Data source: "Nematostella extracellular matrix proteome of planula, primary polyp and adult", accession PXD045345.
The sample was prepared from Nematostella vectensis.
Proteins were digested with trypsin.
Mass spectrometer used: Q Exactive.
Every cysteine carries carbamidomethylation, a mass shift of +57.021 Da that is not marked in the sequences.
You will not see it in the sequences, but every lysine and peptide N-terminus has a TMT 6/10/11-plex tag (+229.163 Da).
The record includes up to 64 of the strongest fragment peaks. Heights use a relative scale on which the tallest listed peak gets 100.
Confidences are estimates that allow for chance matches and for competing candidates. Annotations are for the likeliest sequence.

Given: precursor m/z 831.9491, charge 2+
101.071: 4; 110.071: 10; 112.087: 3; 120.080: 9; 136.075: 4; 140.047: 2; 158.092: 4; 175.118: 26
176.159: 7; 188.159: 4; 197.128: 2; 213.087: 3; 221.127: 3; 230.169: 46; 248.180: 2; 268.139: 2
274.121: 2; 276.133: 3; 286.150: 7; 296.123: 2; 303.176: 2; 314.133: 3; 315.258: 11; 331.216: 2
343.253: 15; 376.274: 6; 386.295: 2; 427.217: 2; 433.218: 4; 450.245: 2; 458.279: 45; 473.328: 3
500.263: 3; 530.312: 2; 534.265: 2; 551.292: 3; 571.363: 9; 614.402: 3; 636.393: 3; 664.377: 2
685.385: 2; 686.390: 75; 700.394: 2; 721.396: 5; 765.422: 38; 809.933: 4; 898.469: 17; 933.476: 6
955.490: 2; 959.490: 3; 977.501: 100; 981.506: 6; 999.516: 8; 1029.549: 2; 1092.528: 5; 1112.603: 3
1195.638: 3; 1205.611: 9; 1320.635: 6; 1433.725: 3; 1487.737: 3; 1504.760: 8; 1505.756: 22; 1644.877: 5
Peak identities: 101.07 Imm-Q, 112.09 Imm-R-NH3, 120.08 Imm-F, 158.09 y1-NH3, 175.12 y1, 213.09 int(DP), 230.17 intact tag, 276.13 int(FQ), 286.15 y2-NH3, 296.12 int(PDT-H2O), 303.18 y2, 314.13 int(PDT), 315.26 a1, 343.25 b1, 427.22 int(PDTI), 433.22 y3-NH3, 450.25 y3, 458.28 b2, 534.27 y4-NH3, 551.29 y4, 571.36 b3, 664.38 y5, 686.39 b4, 765.42 y6, 898.47 b6, 959.49 y8-H2O, 977.50 y8, 981.51 b7-H2O, 999.52 b7, 1092.53 y9, 1112.60 b8, 1195.64 b9-H2O, 1205.61 y10, 1320.64 y11
Proposed sequence: LDIDPDTITFQR [confident]
Mods: only the fixed ones
Chemical formula: C71[13C]4H120N17[15N]O24
Calculated mass: 1661.8827 Da
Matched intensity: 79%
Bonds covered: 10 of 11
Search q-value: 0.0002
Protein: C-1-tetrahydrofolate synthase, cytoplasmic (NEMVEDRAFT_v1g158170, A7RG51)
Measured neutral mass: 1661.884 Da
Order not fixed by the main ion series: P5-D6